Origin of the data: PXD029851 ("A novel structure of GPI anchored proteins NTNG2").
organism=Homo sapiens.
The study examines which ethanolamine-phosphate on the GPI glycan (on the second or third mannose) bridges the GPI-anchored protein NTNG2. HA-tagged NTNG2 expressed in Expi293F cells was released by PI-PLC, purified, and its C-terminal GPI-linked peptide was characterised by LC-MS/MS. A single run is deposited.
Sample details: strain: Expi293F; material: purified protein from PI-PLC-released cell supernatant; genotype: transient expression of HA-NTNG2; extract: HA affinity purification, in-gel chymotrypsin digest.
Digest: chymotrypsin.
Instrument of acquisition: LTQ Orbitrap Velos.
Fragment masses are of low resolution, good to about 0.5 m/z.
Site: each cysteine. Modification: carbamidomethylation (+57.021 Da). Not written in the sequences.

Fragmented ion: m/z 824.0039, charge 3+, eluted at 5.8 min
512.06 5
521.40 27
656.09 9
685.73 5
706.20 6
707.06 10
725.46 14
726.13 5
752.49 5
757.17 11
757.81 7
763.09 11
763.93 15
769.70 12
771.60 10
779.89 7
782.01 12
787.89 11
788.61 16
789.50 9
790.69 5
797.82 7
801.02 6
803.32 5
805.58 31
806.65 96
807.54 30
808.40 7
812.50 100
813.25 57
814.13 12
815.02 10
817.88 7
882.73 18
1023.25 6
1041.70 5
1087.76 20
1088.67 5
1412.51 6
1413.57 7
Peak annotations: 1041.70 = y8, 656.09 = y11(2+), 757.17 = y13(2+), 882.73 = y15(2+), 1412.51 = b12-NH3, 521.40 = y8(2+) or b8-H2O(2+)
Top hit: QCECEHNTTGPDCGKCKKNF
Probability: 90%
Modified residues: only the fixed ones
Theoretical neutral mass: 2468.9930 Da
Source protein: Netrin-G2 (NTNG2, Q96CW9)
Protein positions: 304-323
Measured neutral mass: 2468.990 Da